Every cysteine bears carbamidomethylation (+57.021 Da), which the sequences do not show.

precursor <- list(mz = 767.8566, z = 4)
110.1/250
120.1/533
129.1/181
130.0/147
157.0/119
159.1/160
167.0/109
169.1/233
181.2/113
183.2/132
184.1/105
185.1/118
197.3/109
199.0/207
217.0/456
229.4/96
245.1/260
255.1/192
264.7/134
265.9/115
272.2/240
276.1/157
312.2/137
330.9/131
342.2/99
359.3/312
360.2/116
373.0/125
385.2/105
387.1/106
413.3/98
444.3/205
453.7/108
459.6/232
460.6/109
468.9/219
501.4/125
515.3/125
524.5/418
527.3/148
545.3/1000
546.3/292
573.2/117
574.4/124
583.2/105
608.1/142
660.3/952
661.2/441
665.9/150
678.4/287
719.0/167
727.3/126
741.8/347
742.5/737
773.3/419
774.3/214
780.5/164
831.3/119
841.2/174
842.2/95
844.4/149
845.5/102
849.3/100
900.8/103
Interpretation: DEQAQM[Oxidation]KPIFSFAGHMGEGFALDWSPR (confidence 75%); else DEQAQMKPIFSFAGHM[Oxidation]GEGFALDWSPR (confidence 25%)
Neutral mass: 3067.397 Da
Fragment assignments, taking the likeliest candidate: 110.1 -> immonium H, 120.1 -> immonium F, 159.1 -> immonium W, 217.0 -> a2, 245.1 -> b2, 272.2 -> y2, 342.2 -> y3-NH3, 359.3 -> y3, 444.3 -> b4, 527.3 -> y4-H2O, 545.3 -> y4, 546.3 -> y4 13C, 660.3 -> y5, 661.2 -> y5 13C, 741.8 -> y20^3+, 742.5 -> b20^3+, 773.3 -> y6, 774.3 -> y6 13C, 780.5 -> y14^2+, 844.4 -> y7, 845.5 -> y7 13C

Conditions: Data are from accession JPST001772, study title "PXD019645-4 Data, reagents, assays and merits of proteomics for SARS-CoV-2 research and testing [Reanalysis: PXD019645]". Cell lysates digested, fractionated, analysed by LC-MS/MS on an Orbitrap Fusion Lumos. Digested with trypsin. The instrument was Orbitrap Fusion Lumos. Fragment tolerance: 0.5 m/z.